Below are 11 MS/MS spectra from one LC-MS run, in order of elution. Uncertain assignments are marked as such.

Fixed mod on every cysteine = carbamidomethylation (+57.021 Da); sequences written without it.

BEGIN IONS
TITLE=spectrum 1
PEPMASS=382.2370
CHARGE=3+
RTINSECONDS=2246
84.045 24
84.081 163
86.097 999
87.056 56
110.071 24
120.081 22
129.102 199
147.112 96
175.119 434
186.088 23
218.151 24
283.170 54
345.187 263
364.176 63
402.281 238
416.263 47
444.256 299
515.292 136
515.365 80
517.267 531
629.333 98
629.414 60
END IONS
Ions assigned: {"y1": 147.112, "y3": 402.281, "y4": 515.365, "b3": 345.187, "b4": 444.256, "b5": 515.292, "b6": 629.333, "y1-H2O": 129.102, "a4": 416.263, "internal AN": 186.088, "imm. K-NH3": 84.081, "imm. L/I": 86.097, "imm. N": 87.056}
Top candidate: RSTVANIVRK selected as M+1 (99%)

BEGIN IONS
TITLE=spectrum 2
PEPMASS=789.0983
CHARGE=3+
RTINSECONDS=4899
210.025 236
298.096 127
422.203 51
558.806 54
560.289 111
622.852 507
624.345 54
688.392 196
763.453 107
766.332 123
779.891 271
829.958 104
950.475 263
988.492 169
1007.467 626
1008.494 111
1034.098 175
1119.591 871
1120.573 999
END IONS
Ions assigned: {"y7": 763.453, "y11": 1119.591, "y11++": 560.289, "y12++": 624.345, "y13++": 688.392, "b2": 298.096, "b8": 988.492, "b9++": 558.806, "b10++": 622.852}
Top candidate: HCIVHLIDKKPDGSPAVLHAR selected as M+2 (90%)

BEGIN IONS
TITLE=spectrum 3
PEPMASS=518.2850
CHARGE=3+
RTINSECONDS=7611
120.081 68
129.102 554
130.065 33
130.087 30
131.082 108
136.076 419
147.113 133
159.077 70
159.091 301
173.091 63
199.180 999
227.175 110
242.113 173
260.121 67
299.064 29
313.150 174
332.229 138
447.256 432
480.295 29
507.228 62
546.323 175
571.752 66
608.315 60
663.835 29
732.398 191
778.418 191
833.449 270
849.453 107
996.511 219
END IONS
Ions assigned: {"y1": 147.113, "y3": 332.229, "y4": 447.256, "y5": 546.323, "y6": 732.398, "y7": 833.449, "y8": 996.511, "y12++": 663.835, "b2": 227.175, "y1-H2O": 129.102, "y1-NH3": 130.087, "a2": 199.180, "internal SA-CO": 131.082, "internal SA": 159.077, "internal AT": 173.091, "internal SAT-H2O": 242.113, "internal SAT": 260.121, "imm. Y": 136.076, "imm. W": 159.091}
Top candidate: LISATAYTWVN(+0.98)GKK (99%)

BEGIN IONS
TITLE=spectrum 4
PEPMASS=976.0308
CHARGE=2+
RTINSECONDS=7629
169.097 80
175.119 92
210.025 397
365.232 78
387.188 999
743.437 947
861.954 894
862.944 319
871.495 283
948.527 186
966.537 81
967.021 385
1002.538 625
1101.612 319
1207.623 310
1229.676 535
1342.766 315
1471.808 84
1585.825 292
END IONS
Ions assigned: {"y1": 175.119, "y7": 743.437, "y8": 871.495, "y9": 1002.538, "y10": 1101.612, "y11": 1229.676, "y12": 1342.766, "y13": 1471.808, "y14": 1585.825, "y15++": 861.954, "b3": 365.232, "b8": 948.527, "b10": 1207.623, "precursor-H2O++": 966.537, "precursor-NH3++": 967.021}
Top candidate: KVHNELQVMQPSSILAR selected as M+1 (95%)

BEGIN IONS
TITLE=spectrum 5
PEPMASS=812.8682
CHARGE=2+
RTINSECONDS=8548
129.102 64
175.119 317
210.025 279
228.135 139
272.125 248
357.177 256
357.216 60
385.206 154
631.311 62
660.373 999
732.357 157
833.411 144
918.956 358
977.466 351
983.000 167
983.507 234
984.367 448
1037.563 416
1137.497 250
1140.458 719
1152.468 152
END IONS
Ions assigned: {"y1": 175.119, "y8": 984.367, "y10": 1140.458, "b3": 272.125, "b4": 385.206, "a2": 129.102, "a4": 357.216}
Top candidate: VGDLVGVGCMVDSCR selected as M+1 (60%); VGDLVGVGCM(+15.99)VDACR selected as M+1 (30%)
More than one peptide fits the precursor and some of the fragments.

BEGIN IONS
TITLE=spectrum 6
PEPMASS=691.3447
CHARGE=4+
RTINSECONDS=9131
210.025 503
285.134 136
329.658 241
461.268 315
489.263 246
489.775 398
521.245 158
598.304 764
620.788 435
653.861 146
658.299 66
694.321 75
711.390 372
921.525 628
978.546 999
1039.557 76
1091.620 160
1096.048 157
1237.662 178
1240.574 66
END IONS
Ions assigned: {"y4": 521.245, "y5": 658.299, "y5++": 329.658, "y11": 1240.574, "y11++": 620.788, "y12++": 694.321, "b8++": 489.263, "b10": 1237.662}
Top candidate: LRHLEQAELFHFPLDDAAHQSMR selected as M+1 (90%)

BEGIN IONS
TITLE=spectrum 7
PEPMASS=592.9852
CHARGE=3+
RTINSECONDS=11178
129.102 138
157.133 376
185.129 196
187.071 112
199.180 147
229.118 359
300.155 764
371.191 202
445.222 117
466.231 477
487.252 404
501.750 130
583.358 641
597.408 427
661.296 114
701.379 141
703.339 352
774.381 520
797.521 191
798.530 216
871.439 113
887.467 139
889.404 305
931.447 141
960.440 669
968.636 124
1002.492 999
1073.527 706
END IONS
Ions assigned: -
Top candidate: no confident match

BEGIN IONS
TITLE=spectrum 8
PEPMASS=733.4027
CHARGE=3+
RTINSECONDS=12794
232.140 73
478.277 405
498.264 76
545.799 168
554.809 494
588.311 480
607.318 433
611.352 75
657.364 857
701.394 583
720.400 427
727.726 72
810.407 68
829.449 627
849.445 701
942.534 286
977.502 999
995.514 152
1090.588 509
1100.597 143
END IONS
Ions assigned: {"y4": 478.277, "y5": 607.318, "y6": 720.400, "y7": 849.445, "y8": 977.502, "y9": 1090.588, "y9++": 545.799, "y18+++": 657.364, "b8": 810.407, "b10": 995.514, "b10++": 498.264, "b11++": 554.809, "b12++": 611.352, "precursor-NH3+++": 727.726}
Top candidate: LDGPVRGN(+0.98)GKIIQELEGVFR (80%)

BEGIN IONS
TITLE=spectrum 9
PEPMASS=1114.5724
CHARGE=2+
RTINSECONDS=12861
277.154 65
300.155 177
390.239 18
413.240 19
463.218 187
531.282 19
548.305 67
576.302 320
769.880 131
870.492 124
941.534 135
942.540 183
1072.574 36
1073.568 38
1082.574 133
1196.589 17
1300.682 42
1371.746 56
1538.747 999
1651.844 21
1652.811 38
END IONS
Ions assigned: {"y8": 870.492, "y10": 1082.574, "y14": 1538.747, "y14++": 769.880, "y15": 1651.844, "b3": 300.155, "b4": 463.218, "b5": 576.302, "a5": 548.305, "internal LY": 277.154, "internal LYL": 390.239}
Top candidate: ADLYLIPNMNPDGAFLGHLR selected as M+1 (90%)

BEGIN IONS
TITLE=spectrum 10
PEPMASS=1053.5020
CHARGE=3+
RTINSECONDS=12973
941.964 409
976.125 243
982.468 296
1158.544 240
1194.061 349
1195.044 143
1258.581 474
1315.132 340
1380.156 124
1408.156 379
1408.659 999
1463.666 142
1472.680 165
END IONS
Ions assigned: {"y15++": 941.964, "y19++": 1158.544, "y20++": 1194.061, "y21++": 1258.581, "y22++": 1315.132, "y24++": 1408.156, "y25-NH3++": 1463.666, "y24++ isotope": 1408.659}
Top candidate: TIQGEIEAGNFDWRVDLEDVHMNIEAR selected as M+1 (35%); TIQ(+0.98)GEIEAGNFDWRVDLEDVHMNIEAR (25%)
The 1 Da shift has two readings: isotope or deamidation.

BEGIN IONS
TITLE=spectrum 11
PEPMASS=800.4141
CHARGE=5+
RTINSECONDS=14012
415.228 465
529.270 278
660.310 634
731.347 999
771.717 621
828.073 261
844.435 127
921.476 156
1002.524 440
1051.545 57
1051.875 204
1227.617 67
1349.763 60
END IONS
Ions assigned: {"y4": 415.228, "y5": 529.270, "y6": 660.310, "y7": 731.347, "y8": 844.435, "b26+++": 1002.524, "b27+++": 1051.545, "b27+++ isotope": 1051.875}
Top candidate: LMLSLLGRPYEWHPVDILKGETETPEFLAMNPNGK selected as M+2 (50%); LM(+15.99)LSLLDRPYEWHPVDILKGGTETPEFLAMNPNGK (10%)
More than one peptide fits the precursor and some of the fragments.

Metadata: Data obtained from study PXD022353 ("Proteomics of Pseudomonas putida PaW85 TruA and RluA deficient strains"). The sample is from Pseudomonas putida KT2440. Conditions of this sample: strain: PaW85 (KT2440 isogenic); material: whole cells; genotype: rluA deletion; medium: M9 glucose + casamino acids; time: mid-log phase. Peptides were generated by digestion with trypsin. Instrument for these spectra: LTQ Orbitrap XL.